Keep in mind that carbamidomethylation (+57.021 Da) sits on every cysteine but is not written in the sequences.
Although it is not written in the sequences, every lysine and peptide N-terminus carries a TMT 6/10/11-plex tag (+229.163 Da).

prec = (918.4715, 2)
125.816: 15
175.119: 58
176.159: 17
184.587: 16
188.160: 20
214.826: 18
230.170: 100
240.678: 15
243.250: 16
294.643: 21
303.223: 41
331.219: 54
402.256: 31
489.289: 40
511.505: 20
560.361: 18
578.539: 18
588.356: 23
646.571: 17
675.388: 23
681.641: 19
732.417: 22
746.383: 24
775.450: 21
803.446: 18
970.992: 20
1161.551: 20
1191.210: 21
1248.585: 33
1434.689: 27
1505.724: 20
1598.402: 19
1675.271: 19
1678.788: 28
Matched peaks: y1 +R at 175.119, y7 at 746.383, y12 at 1161.551, y13 +S at 1248.585, y16 +ASV at 1505.724, b1 +T at 331.219, b2 +A at 402.256, b3 +S at 489.289, b4 +V at 588.356, b5 +S at 675.388, b6 +G at 732.417, b7 +A at 803.446, b14 at 1434.689, a1 at 303.223, a4 at 560.361, a7 at 775.450, cleaved tag at 230.170
Proposed peptide: TASVSGASAEASGEQVR
Confidence: confident
Mods: only the fixed ones | Formula: C71[13C]4H127N22[15N]O30 | Monoisotopic mass: 1834.9224 Da | Matched intensity: 64% | Bonds covered: 10 of 16 | Source protein: Centrosomal protein of 170 kDa protein B (Cep170b, Q80U49) | Species: Mus musculus

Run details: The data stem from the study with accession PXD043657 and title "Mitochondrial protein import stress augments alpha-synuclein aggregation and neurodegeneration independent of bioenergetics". Sample source (organism): Mus musculus. The sample: material: spinal cord, Triton X-100 insoluble fraction; extract: 0.5% Triton X-100 insoluble fraction. Protease for the digest: trypsin. Measurements were performed with Orbitrap Fusion Lumos as the instrument.